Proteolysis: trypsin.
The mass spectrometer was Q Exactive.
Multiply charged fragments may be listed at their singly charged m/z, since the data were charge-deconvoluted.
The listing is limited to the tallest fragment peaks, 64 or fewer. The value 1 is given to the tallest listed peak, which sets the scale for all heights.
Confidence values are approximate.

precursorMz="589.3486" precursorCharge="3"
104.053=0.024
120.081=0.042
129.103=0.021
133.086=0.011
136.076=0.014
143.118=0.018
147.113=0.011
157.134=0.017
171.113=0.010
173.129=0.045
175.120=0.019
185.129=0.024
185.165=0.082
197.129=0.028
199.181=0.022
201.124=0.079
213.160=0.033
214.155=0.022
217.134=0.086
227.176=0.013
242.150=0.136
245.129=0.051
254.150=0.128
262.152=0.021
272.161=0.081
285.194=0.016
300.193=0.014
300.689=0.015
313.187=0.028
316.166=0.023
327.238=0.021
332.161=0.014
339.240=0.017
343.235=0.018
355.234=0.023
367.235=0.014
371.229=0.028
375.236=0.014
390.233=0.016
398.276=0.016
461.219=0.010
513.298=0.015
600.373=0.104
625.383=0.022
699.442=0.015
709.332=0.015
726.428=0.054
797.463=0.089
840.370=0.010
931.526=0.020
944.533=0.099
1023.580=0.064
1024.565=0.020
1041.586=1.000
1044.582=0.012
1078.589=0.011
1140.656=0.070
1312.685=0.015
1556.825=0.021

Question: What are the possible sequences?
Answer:
- AGILASLVPFATLHLSR: near certain, 99%

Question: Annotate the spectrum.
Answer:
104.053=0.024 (?)
120.081=0.042 (imm(F))
129.103=0.021 (?)
133.086=0.011 (?)
136.076=0.014 (?)
143.118=0.018 (internal-GI-28)
147.113=0.011 (?)
157.134=0.017 (internal-LA-28)
171.113=0.010 (internal-GI)
173.129=0.045 (internal-SL-28)
175.120=0.019 (y1)
185.129=0.024 (internal-LA)
185.165=0.082 (internal-LV-28)
197.129=0.028 (internal-VP)
199.181=0.022 (internal-IL-28)
201.124=0.079 (internal-SL)
213.160=0.033 (internal-LV)
214.155=0.022 (a3)
217.134=0.086 (internal-PF-28)
227.176=0.013 (internal-IL)
242.150=0.136 (b3)
245.129=0.051 (internal-PF)
254.150=0.128 (internal-LAS-18)
262.152=0.021 (y2)
272.161=0.081 (internal-LAS)
285.194=0.016 (?)
300.193=0.014 (internal-SLV)
300.689=0.015 (?)
313.187=0.028 (?)
316.166=0.023 (internal-PFA)
327.238=0.021 (a4)
332.161=0.014 (?)
339.240=0.017 (?)
343.235=0.018 (?)
355.234=0.023 (b4)
367.235=0.014 (?)
371.229=0.028 (internal-ASLV)
375.236=0.014 (y3)
390.233=0.016 (y7-18^2)
398.276=0.016 (?)
461.219=0.010 (?)
513.298=0.015 (?)
600.373=0.104 (?)
625.383=0.022 (y5)
699.442=0.015 (?)
709.332=0.015 (?)
726.428=0.054 (y6)
797.463=0.089 (y7)
840.370=0.010 (?)
931.526=0.020 (?)
944.533=0.099 (y8)
1023.580=0.064 (y9-18)
1024.565=0.020 (y9-17)
1041.586=1.000 (y9)
1044.582=0.012 (?)
1078.589=0.011 (?)
1140.656=0.070 (y10)
1312.685=0.015 (?)
1556.825=0.021 (?)